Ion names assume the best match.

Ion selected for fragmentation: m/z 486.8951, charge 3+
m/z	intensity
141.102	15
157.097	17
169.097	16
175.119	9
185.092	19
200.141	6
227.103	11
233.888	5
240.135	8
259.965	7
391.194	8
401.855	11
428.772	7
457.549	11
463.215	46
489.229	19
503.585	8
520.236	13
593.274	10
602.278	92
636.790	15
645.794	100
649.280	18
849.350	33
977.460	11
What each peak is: 175.12 -> y1+ | 391.19 -> y3+ | 520.24 -> y4+ | 649.28 -> y5+ | 977.46 -> y8+ | 489.23 -> y8++ | 602.28 -> y10++ | 401.86 -> y10+++ | 645.79 -> y11++ | 463.22 -> y12+++ | 169.10 -> b2+ | 593.27 -> y10-H2O++ | 636.79 -> y11-H2O++ | 141.10 -> a2+ | 157.10 -> int. PS-CO | 185.09 -> int. PS | 200.14 -> int. KA | 227.10 -> int. PE
Peptide call: APSPEKAEEESER
Posterior probability: 99%
Elemental formula: C59H95N17O26 | Matched intensity: 85% | Bonds covered: 8 of 12 | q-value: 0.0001 | From protein: Asparagine synthetase [glutamine-hydrolyzing] (ASNS, P08243) | Organism: Homo sapiens | Order not fixed by the main ion series: P4-E5, K6-E8, S11-E12

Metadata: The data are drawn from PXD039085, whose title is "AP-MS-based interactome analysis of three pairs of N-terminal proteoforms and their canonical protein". This sample is of Homo sapiens origin. Recorded for this sample: strain: HEK293T; material: cells (anti-FLAG pull-down from lysate); treatment: bait EIF4A1-FLAG canonical (full-length). Digestion of the proteins employed trypsin. MS instrument: Q Exactive HF | fragmentation: HCD.